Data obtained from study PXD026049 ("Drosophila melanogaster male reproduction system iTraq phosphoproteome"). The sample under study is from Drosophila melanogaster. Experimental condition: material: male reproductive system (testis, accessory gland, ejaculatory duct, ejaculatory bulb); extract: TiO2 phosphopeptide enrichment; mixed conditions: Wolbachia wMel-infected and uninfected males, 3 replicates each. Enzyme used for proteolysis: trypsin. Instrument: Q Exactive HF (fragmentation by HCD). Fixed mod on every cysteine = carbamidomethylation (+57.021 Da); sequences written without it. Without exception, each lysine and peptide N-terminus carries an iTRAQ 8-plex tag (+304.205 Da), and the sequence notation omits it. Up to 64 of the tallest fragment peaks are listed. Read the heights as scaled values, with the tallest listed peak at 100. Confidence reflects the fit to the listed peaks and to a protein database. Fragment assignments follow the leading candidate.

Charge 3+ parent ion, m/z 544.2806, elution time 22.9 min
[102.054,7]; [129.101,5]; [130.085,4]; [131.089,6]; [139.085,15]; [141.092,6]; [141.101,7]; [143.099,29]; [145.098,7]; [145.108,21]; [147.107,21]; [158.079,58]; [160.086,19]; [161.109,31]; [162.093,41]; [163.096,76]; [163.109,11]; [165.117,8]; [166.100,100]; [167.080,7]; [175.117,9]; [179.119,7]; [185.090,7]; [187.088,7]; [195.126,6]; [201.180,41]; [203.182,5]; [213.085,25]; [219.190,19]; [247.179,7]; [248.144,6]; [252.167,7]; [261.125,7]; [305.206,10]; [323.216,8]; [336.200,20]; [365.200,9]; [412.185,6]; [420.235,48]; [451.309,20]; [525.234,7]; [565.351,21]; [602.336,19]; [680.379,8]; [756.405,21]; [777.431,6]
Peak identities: 305.206 [whole tag]; 420.235 [b1]; 451.309 [y1]; 565.351 [y2]; 602.336 [b3-H3PO4]; 680.379 [y3]; 756.405 [b5-H3PO4]; 777.431 [y4]
Matches:
- DIS(ph)PGPDNK - firm, 99%
Mods: phosphorylation on S3 | Precursor error: -1.5 ppm | Bond coverage: 5 of 8 | Source protein: RNA-directed DNA polymerase (A0A650D808) | Protein positions: 224-232 | Residues the ladder does not order: I2-G5